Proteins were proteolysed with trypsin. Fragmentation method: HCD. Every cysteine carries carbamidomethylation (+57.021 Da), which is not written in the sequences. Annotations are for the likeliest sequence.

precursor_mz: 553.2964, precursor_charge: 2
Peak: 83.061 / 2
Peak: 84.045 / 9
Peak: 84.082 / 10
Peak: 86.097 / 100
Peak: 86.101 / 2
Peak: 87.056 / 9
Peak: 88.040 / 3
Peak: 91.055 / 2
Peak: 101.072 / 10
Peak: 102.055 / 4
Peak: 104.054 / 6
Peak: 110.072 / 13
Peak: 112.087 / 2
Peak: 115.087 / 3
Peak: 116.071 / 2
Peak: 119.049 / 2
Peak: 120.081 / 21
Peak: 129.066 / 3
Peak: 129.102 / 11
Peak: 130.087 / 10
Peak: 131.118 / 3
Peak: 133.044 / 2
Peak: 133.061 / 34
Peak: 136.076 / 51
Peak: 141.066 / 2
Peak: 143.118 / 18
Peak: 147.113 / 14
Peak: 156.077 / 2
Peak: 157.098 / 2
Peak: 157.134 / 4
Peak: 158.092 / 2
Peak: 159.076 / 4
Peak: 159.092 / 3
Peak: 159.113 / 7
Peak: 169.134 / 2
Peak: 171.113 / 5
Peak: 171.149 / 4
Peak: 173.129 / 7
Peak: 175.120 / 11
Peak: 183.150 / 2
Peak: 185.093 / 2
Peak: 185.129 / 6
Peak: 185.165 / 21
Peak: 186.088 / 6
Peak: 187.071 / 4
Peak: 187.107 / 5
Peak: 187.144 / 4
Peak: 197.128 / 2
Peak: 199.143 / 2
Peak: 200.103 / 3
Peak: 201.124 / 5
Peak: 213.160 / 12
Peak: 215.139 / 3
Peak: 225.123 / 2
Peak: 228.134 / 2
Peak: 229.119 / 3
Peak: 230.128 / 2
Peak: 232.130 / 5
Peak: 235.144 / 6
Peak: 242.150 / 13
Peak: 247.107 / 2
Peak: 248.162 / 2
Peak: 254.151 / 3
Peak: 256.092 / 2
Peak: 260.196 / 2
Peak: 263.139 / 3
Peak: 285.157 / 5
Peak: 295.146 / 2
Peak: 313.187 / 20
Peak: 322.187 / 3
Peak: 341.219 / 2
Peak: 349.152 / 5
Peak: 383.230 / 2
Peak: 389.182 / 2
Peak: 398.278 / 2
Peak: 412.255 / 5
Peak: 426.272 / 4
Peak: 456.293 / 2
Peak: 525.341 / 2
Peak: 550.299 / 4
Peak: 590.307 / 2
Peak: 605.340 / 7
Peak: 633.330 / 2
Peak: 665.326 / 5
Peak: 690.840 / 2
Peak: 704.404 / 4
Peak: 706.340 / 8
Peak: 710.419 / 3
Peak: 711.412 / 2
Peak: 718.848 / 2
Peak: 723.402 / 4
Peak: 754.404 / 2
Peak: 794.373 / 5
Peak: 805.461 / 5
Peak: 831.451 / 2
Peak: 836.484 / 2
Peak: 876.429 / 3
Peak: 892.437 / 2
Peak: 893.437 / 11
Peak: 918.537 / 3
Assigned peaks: 175.120 y1; 322.187 y2; 550.299 y4; 665.326 y5; 794.373 y6; 893.437 y7; 213.160 b2; 158.092 y1-NH3; 185.165 a2; 84.045 imm E-H2O; 86.097 imm L/I; 88.040 imm D; 102.055 imm E; 112.087 imm R-NH3; 120.081 imm F
Rank 1: LVVEDVEFR (highly likely)
Modified residues: none
Theoretical neutral mass: 1104.5815 Da
Explained intensity: 33%
Cleavages seen: 6 of 8
Residues the ladder does not order: L1-V2, V6-E7